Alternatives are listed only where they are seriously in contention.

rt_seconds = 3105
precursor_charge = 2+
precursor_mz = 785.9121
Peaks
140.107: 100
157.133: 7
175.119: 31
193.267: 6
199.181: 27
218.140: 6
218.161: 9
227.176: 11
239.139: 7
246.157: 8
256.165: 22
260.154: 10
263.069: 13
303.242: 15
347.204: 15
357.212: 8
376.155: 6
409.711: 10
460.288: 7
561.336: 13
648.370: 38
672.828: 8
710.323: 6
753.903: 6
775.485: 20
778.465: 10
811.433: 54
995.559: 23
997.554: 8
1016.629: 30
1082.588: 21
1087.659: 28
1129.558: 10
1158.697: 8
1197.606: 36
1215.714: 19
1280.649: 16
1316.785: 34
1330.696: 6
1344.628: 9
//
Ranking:
1) LLM[Oxidation]DSK[Propionyl]YSTLTAR 90%
Modifications: oxidation on M3 and propionylation on K6
Monoisotopic mass: 1569.8072 Da
Intensity explained: 45%
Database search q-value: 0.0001
Source protein: LIM and cysteine-rich domains protein 1 (LMCD1, Q9NZU5)
Observed mass: 1569.810 Da
Stretches of unproven order: none
Explained peaks: 175.119 (y(1)); 199.181 (a(2)); 227.176 (b(2)); 246.157 (y(2)); 263.069 (internal M[Oxidation]D); 347.204 (y(3)); 376.155 (internal LM[Oxidation]D); 460.288 (y(4)); 561.336 (y(5)); 648.370 (y(6)); 672.828 (y(11)²⁺); 811.433 (y(7)); 995.559 (y(8)); 1082.588 (y(9)); 1197.606 (y(10)); 1280.649 (y(11)-CH4SO)

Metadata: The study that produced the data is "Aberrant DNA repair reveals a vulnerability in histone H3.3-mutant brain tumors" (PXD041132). The sample was taken from Homo sapiens. Recorded for this sample: strain: U2OS; material: cells (histone gel bands from total extract). The digest was prepared with trypsin. Acquisition details: instrument Q Exactive HF, fragmentation HCD.